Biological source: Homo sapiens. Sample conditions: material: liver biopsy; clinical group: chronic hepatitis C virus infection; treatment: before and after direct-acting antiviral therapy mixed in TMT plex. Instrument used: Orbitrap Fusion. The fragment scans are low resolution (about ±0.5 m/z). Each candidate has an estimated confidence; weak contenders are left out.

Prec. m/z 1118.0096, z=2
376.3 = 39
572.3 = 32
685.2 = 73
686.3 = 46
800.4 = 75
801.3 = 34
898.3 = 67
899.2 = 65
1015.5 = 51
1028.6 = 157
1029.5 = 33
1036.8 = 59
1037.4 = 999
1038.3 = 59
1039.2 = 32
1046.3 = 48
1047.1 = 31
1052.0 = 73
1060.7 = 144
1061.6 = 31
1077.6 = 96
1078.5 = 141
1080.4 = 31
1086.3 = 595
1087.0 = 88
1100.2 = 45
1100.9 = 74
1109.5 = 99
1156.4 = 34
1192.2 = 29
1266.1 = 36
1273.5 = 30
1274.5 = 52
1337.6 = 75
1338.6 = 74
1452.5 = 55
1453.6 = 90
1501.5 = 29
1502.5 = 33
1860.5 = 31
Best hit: no confident match
Neutral mass: 2234.005 Da